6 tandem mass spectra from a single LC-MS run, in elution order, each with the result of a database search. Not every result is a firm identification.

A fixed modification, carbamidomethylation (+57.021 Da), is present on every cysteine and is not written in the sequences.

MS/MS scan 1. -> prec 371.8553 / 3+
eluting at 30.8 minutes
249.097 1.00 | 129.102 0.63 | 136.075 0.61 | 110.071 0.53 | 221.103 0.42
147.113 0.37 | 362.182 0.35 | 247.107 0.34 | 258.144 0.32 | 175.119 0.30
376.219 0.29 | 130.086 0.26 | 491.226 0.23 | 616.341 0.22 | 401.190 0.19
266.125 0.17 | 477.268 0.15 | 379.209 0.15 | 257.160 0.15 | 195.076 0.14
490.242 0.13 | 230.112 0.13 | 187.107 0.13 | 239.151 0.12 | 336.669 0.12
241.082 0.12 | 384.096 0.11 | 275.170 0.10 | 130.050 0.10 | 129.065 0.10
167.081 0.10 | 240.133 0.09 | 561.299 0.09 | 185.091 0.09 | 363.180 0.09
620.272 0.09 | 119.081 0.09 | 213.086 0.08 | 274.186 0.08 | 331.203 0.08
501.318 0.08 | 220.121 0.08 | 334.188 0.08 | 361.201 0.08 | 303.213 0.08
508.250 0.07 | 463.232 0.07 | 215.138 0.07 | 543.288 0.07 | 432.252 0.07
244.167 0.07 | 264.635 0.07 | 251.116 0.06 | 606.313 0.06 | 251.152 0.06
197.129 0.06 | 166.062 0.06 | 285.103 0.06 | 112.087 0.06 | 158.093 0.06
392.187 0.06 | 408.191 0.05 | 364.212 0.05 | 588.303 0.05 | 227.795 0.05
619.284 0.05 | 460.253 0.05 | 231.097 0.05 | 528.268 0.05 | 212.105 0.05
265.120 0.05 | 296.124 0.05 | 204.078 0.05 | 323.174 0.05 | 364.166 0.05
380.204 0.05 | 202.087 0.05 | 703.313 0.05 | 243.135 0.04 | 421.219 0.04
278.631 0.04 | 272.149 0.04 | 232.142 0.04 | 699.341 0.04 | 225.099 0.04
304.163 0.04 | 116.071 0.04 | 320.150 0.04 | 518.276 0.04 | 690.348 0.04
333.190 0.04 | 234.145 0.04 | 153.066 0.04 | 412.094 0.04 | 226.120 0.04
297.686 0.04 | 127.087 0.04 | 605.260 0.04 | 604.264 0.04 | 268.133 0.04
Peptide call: QHLEETTQK [99%]
Mods: none | Precursor mass error: -1.9 ppm | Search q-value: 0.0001 | Stretches of unproven order: Q1-H2
Ion assignments:
147.113: y1
275.170: y2
376.219: y3
477.268: y4
606.313: y5
266.125: b2
379.209: b3
508.250: b4
129.102: y1-H2O
130.086: y1-NH3
257.160: y2-H2O
258.144: y2-NH3
588.303: y5-H2O
249.097: b2-NH3
361.201: b3-H2O
362.182: b3-NH3
490.242: b4-H2O
491.226: b4-NH3
619.284: b5-H2O
620.272: b5-NH3
110.071: H immonium

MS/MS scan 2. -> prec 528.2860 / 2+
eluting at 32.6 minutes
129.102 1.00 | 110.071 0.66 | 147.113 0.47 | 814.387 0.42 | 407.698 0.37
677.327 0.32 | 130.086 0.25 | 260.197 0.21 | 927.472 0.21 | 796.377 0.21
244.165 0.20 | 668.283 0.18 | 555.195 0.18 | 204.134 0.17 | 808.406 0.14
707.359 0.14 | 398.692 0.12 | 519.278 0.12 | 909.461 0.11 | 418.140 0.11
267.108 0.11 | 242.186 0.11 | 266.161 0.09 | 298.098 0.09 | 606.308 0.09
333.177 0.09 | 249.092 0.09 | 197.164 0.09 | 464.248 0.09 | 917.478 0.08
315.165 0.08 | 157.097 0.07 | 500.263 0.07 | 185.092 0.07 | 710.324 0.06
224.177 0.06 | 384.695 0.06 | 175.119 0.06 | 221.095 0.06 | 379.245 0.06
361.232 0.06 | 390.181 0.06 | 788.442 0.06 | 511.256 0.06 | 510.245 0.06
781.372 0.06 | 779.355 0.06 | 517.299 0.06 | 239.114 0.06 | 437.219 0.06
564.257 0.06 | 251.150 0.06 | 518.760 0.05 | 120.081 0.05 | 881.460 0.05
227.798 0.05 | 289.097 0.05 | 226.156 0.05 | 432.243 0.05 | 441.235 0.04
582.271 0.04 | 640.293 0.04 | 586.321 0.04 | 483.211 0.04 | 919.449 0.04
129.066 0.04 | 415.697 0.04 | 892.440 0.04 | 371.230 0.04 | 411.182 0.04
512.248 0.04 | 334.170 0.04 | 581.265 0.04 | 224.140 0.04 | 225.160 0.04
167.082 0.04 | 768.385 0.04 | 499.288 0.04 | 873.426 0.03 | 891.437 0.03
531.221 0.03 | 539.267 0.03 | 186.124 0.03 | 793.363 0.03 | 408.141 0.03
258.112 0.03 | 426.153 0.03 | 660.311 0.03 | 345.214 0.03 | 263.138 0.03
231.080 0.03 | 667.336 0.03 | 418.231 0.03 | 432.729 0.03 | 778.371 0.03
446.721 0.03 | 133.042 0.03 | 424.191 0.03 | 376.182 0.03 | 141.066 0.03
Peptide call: KLHCQELK [99%]
Mods: only the fixed ones | Precursor mass error: -1.8 ppm | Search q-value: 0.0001 | Stretches of unproven order: none
Ion assignments:
147.113: y1
260.197: y2
517.299: y4
677.327: y5
814.387: y6
407.698: y6++
927.472: y7
242.186: b2
379.245: b3
667.336: b5
334.170: b5++
796.377: b6
398.692: b6++
909.461: b7
129.102: y1-H2O
130.086: y1-NH3
371.230: y3-H2O
499.288: y4-H2O
224.177: b2-H2O
225.160: b2-NH3
361.232: b3-H2O
778.371: b6-H2O
779.355: b6-NH3
390.181: b6-NH3++
892.440: b7-NH3
446.721: b7-NH3++
768.385: a6
881.460: a7
519.278: precursor-H2O++
251.150: internal LH
289.097: internal CQ
298.098: internal HC
411.182: internal LHC
418.140: internal CQE
426.153: internal HCQ
531.221: internal CQEL
555.195: internal HCQE
110.071: H immonium
133.042: C(cam) immonium
Probable co-eluting peptide: M[Oxidation]TTTSSVEGK, charge 2, m/z 528.75; its peaks: y2 204.134, b2 249.092, y3 333.177, y4 432.243, y6 606.308, y7 707.359, y8 808.406

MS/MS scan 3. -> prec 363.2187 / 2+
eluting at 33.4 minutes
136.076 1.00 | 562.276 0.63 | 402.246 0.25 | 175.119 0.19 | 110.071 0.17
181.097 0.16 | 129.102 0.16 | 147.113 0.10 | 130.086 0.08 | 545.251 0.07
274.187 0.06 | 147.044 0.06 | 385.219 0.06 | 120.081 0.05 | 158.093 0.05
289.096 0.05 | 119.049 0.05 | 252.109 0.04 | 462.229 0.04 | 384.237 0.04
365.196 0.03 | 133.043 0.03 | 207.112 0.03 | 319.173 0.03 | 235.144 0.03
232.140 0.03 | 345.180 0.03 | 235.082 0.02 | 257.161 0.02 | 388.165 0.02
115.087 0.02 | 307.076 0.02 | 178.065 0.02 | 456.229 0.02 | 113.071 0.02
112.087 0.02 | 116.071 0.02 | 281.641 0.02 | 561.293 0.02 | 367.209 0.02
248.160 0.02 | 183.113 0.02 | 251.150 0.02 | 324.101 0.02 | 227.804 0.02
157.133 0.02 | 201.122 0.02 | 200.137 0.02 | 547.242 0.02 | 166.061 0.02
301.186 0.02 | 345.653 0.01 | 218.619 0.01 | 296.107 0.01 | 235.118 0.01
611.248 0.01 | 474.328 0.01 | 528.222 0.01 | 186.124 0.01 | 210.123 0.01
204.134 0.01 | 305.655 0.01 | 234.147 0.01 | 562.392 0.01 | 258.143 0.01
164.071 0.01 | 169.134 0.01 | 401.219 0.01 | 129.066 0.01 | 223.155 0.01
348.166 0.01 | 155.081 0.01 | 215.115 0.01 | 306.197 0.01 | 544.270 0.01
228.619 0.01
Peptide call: GHGIITK [80%]
Ion assignments:
147.113: y1
248.160: y2
474.328: y4
252.109: b3
365.196: b4
129.102: y1-H2O
130.086: y1-NH3
110.071: H immonium

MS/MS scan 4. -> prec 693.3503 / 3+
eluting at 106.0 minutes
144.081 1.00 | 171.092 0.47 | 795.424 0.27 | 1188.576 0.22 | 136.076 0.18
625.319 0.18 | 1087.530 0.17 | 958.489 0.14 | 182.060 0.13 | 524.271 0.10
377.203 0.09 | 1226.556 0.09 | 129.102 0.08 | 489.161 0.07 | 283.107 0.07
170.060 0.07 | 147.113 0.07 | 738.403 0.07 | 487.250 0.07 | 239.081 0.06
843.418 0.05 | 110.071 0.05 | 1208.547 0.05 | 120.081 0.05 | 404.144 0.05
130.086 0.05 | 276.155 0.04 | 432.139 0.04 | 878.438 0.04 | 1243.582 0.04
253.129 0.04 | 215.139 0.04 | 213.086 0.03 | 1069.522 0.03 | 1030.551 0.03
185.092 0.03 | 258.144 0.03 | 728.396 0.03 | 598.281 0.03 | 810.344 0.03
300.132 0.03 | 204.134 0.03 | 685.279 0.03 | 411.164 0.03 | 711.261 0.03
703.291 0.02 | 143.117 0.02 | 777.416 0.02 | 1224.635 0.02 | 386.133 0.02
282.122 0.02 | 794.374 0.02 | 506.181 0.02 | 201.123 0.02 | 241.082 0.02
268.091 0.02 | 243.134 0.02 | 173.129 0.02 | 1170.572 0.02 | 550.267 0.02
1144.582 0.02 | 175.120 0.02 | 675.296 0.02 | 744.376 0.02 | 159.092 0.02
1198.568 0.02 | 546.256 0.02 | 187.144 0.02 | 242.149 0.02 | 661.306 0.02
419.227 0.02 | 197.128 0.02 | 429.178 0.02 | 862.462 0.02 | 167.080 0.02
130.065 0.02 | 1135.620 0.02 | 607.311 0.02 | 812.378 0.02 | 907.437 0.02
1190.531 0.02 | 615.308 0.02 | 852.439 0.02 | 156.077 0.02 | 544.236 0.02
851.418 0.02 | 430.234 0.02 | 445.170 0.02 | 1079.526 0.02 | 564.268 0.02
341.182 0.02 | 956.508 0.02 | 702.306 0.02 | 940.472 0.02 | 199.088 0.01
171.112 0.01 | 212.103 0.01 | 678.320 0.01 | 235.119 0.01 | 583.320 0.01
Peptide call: GDVPSVGLEGPNIDLQGPEGK [90%]
Mods: none | Precursor mass error: -1.8 ppm | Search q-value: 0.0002 | Stretches of unproven order: G1-N12, P18-E19
Ion assignments:
147.113: y1
204.134: y2
430.234: y4
487.250: y5
615.308: y6
728.396: y7
843.418: y8
956.508: y9
129.102: y1-H2O
130.086: y1-NH3
598.281: y6-NH3

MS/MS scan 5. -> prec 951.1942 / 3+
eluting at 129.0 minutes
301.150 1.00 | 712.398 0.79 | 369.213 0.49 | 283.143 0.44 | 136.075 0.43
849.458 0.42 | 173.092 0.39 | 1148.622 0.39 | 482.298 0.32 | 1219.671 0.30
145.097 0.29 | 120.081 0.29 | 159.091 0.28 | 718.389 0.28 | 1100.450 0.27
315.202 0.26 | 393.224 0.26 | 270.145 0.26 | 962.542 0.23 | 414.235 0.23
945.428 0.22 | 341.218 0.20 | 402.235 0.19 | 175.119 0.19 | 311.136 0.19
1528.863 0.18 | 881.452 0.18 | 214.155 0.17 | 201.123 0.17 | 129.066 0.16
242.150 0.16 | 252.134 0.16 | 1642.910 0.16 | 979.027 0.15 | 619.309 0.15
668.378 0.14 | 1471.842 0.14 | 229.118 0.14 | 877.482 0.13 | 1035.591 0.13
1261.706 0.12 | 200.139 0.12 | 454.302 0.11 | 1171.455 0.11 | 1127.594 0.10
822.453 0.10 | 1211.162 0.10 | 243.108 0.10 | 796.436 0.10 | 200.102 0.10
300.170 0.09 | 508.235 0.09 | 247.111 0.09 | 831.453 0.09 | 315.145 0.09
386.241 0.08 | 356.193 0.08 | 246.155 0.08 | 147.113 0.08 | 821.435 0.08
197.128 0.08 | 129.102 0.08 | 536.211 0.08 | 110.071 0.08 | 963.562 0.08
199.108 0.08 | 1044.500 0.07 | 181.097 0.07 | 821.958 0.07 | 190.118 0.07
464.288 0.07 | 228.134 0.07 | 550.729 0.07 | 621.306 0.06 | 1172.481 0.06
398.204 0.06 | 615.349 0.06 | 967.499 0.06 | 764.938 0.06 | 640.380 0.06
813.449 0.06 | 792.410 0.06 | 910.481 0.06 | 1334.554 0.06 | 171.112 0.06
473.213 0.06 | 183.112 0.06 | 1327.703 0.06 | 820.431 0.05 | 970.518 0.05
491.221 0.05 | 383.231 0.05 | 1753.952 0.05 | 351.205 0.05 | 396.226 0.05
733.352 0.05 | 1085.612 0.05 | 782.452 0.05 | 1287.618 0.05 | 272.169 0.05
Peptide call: TAQLPTAVLWQNGPLLWIHPNVSPAK [99%]
Mods: none | Precursor mass error: +2.2 ppm | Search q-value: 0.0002 | Stretches of unproven order: T1-A2, P5-L9, W10-Q11, P14-L15, N21-V22, P24-A25
Ion assignments:
147.113: y1
315.202: y3
402.235: y4
615.349: y6
712.398: y7
849.458: y8
962.542: y9
1148.622: y10
1261.706: y11
1471.842: y13
1528.863: y14
764.938: y14++
1642.910: y15
821.958: y15++
979.027: y17++
1219.671: y22++
173.092: b2
301.150: b3
414.235: b4
129.102: y1-H2O
200.139: y2-H2O
201.123: y2-NH3
242.150: y5-H2O++
831.453: y8-H2O
813.449: y15-NH3++
1753.952: y16-NH3
970.518: y17-NH3++
1211.162: y22-NH3++
283.143: b3-H2O
396.226: b4-H2O
145.097: a2
386.241: a4
171.112: internal AV
181.097: internal PT-H2O
199.108: internal PT
200.102: internal AQ
243.108: internal QN
252.134: internal PTA-H2O
270.145: internal PTA
300.170: internal LW
315.145: internal WQ
369.213: internal PTAV
383.231: internal LPTA
398.204: internal PNVS
482.298: internal PTAVL
668.378: internal PTAVLW
110.071: H immonium
159.091: W immonium
822.453: y15++ 13C
Probable co-eluting peptide: NIQVDEANLLTWQGLIVPDNPPYDK, charge 3, m/z 951.48; its peaks: b2 228.134, b3 356.193, y5 619.309, y6 733.352, y8 945.428, y9 1044.500

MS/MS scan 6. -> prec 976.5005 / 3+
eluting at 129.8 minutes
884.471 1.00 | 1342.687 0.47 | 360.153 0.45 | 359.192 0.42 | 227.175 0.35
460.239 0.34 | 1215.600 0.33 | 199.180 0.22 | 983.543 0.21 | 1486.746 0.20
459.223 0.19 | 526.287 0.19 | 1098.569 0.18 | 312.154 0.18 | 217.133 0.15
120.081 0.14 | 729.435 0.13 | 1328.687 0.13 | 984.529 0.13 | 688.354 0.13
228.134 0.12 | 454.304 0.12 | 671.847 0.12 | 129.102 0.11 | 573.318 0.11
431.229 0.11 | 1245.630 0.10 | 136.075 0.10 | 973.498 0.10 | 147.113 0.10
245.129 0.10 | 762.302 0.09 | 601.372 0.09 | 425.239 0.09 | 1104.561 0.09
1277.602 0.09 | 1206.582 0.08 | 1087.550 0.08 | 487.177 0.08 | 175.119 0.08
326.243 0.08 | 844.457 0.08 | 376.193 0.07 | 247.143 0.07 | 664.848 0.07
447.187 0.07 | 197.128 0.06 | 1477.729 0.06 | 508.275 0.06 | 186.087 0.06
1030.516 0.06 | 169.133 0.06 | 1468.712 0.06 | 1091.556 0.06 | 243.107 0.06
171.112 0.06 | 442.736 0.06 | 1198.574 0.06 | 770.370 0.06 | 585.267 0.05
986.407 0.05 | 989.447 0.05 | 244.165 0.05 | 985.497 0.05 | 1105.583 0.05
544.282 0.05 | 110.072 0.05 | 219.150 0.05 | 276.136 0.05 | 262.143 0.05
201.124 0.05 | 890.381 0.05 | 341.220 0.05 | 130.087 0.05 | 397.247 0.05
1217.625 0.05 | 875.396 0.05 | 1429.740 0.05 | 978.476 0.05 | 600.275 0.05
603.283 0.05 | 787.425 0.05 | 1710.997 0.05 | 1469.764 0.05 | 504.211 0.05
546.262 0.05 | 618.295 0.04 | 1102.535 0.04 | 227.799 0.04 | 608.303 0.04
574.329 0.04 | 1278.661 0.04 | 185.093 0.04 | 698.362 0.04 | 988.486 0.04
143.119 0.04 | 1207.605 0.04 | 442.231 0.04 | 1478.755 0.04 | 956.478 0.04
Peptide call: LLVQFQDEGGQLLGSPFDVPVDITPDK [99%]
Mods: none | Precursor mass error: -5.7 ppm | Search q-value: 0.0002 | Stretches of unproven order: none
Ion assignments:
147.113: y1
262.143: y2
359.192: y3
460.239: y4
573.318: y5
688.354: y6
787.425: y7
884.471: y8
442.736: y8++
983.543: y9
1098.569: y10
1245.630: y11
1342.687: y12
671.847: y12++
1429.740: y13
1486.746: y14
227.175: b2
326.243: b3
454.304: b4
601.372: b5
729.435: b6
844.457: b7
973.498: b8
1030.516: b9
1087.550: b10
1215.600: b11
1328.687: b12
129.102: y1-H2O
130.087: y1-NH3
442.231: y4-H2O
1468.712: y14-H2O
956.478: b8-NH3
1198.574: b11-NH3
199.180: a2
143.119: internal LG-CO
169.133: internal VP-CO
171.112: internal LG
185.093: internal SP
186.087: internal GQ
197.128: internal VP
217.133: internal PF-CO
228.134: internal VQ
243.107: internal GGQ
245.129: internal PF
276.136: internal QF
312.154: internal DVP
341.220: internal LVQ
360.153: internal PFD
425.239: internal PVDI
447.187: internal SPFD
459.223: internal PFDV
526.287: internal PVDIT
120.081: F immonium

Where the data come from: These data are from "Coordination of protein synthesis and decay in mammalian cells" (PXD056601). The sample material stems from Mus musculus. Digest: trypsin. Note that the data were acquired on Orbitrap Exploris 480 with HCD fragmentation.